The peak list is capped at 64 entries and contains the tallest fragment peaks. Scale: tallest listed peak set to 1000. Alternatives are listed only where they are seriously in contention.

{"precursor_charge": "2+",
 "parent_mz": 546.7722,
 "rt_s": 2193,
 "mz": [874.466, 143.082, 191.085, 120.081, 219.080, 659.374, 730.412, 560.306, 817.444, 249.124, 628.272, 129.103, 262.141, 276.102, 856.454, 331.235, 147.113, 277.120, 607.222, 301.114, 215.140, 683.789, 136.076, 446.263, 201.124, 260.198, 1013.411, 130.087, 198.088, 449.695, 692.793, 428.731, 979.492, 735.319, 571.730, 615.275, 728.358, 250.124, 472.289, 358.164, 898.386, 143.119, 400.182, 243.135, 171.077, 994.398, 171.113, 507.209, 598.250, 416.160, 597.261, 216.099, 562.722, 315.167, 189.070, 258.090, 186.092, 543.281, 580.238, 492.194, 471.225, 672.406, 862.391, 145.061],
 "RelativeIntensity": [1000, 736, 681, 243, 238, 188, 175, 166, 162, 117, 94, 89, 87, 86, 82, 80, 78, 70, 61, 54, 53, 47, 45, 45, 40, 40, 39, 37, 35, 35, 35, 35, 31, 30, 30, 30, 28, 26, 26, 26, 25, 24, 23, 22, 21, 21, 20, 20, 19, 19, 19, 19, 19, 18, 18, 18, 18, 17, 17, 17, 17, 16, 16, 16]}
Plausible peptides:
- SMGSAVNDALK	almost certain
Modified residues: none | Chemical formula: C44H77N13O17S | Monoisotopic mass: 1091.5281 Da | Precursor mass error: +1.6 ppm | Intensity explained: 61% | Bond coverage: 9 of 10 | From protein: Homeobox protein Meis2 (MEIS2, O14770) | Location: 64-74 | Observed mass: 1091.530 Da | Stretches of unproven order: S1-M2
Peak identities: 129.103 y1-H2O | 130.087 y1-NH3 | 143.119 int(AV-CO) | 145.061 int(GS) | 147.113 y1 | 171.113 int(AV) | 189.070 int(MG) | 191.085 a2 | 198.088 int(GSA-H2O) | 216.099 int(GSA) | 219.080 b2 | 258.090 b3-H2O | 260.198 y2 | 276.102 b3 | 301.114 int(NDA) | 315.167 int(GSAV) | 331.235 y3 | 400.182 int(AVND) | 416.160 b5-H2O | 428.731 y9-H2O^2 | 446.263 y4 | 543.281 y5-NH3 | 560.306 y5 | 659.374 y6 | 730.412 y7 | 817.444 y8 | 856.454 y9-H2O | 874.466 y9

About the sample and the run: The sample was taken from Homo sapiens. Fragmentation method: HCD.